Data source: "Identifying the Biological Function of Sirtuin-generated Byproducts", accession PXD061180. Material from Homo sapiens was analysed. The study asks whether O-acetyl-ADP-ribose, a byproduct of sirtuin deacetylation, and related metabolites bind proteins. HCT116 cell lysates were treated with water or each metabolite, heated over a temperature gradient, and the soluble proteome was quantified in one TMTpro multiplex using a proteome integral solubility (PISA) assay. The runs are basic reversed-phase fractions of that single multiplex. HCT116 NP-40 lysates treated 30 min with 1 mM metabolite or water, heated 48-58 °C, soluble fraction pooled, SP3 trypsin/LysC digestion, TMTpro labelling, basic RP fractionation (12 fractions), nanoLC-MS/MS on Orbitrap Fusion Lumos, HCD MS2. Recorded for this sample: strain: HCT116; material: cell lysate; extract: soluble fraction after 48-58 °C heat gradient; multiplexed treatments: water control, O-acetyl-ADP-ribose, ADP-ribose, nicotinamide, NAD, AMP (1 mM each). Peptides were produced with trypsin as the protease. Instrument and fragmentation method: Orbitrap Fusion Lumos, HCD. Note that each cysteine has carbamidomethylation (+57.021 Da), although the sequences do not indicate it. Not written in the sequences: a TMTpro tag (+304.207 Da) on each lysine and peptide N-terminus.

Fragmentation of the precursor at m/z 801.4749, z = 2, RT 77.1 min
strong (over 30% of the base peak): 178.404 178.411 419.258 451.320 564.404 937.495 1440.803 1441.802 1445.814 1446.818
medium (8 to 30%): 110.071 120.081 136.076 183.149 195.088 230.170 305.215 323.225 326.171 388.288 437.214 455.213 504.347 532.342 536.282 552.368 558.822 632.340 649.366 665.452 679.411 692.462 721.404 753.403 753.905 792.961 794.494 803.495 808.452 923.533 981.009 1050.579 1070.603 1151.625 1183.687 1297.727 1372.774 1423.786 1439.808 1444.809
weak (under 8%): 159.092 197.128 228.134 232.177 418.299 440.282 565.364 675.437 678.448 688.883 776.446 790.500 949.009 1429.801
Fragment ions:
ion	m/z
y1	451.320
y2	552.368
y3	665.452
y4	794.494
y5	923.533
y6	1070.603
y7	1183.687
b1	419.258
b2	532.342
b3	679.411
b4	808.452
b5	937.495
b6	1050.579
b7	1151.625
a2	504.347
p-NH3 2+	792.961
imm. F	120.081
intact tag	305.215
What it could be: {"NLFEELTK": "very high, 99%"}
Chemical formula: C61[13C]14H122N12[15N]4O21; Monoisotopic mass: 1600.9322 Da; Share of listed intensity explained: 35%; Cleavages seen: 7 of 7; Protein: Golgi-specific brefeldin A-resistance guanine nucleotide exchange factor 1 (GBF1, Q92538); Organism: Homo sapiens